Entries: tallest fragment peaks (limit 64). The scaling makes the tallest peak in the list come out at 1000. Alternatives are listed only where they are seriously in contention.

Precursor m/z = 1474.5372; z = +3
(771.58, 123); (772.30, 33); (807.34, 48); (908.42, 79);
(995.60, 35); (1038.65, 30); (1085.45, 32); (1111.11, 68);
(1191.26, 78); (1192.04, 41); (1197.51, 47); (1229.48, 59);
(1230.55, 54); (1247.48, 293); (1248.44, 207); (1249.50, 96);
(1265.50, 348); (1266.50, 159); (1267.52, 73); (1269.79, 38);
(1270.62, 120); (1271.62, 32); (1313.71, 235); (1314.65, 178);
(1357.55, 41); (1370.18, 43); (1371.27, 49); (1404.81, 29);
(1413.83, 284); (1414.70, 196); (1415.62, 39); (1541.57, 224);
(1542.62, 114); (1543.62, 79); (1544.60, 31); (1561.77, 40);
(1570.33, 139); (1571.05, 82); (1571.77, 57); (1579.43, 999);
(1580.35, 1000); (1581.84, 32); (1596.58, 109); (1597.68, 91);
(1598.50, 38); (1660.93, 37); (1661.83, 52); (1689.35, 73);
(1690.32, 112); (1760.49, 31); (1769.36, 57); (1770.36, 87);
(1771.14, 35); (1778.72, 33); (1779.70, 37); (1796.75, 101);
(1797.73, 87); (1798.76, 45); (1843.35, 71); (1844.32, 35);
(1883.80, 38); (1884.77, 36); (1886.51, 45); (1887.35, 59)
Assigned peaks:
m/z 1579.43: y(27)^2+
m/z 1265.50: b(10)
m/z 1247.48: b(10)-H2O
m/z 1413.83: y(24)^2+
m/z 1313.71: y(22)^2+
m/z 1541.57: y(12)
m/z 1266.50: b(10) iso1
m/z 1570.33: y(27)-H2O^2+
m/z 771.58: y(12)^2+
m/z 1542.62: y(12) iso1
m/z 1596.58: b(13)
m/z 1796.75: b(15)
m/z 1597.68: b(13) iso1
m/z 1797.73: b(15) iso1
m/z 908.42: y(7)
m/z 1689.35: y(29)^2+
m/z 1111.11: y(18)^2+
m/z 1769.36: y(30)^2+
m/z 807.34: y(6)
m/z 1197.51: y(9)
m/z 1370.18: y(23)^2+
m/z 1357.55: y(10)
m/z 1883.80: b(16)
m/z 1884.77: b(16) iso1
m/z 1778.72: b(15)-H2O
m/z 1085.45: b(9)-NH3
Suggested sequence: TC[+57.0215]C[+57.0215]QTSFC[+57.0215]GYPSFSISGTC[+57.0215]GSSC[+57.0215]C[+57.0215]QPSC[+57.0215]C[+57.0215]ETSC[+57.0215]C[+57.0215]QPR
Probability correct: 0.99
Mods: carbamidomethylation on C2, carbamidomethylation on C3, carbamidomethylation on C8, carbamidomethylation on C19, carbamidomethylation on C23, carbamidomethylation on C24, carbamidomethylation on C28, carbamidomethylation on C29, carbamidomethylation on C33 and carbamidomethylation on C34
Elemental formula: C170H261N53O66S10
Error: -0.1 ppm
Cleavages seen: 13 of 36
Species: Homo sapiens
Measured neutral mass: 4420.590 Da
Order taken from the database: T1-F7, G9-Y10, P11-F13, G17-C19, G20-Q25, P26-S27, C29-E30, S32-R37

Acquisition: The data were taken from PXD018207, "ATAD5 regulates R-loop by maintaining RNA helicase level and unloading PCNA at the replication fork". Sample source (organism): Homo sapiens. Sample conditions: strain: HEK293T; material: nuclear extract; extract: Strep-Tactin pull-down. The proteins were cleaved with trypsin. The fragmentation method was CID, and the measurements were made on Orbitrap Fusion Lumos. Fragment masses are of low resolution, good to about 0.5 m/z.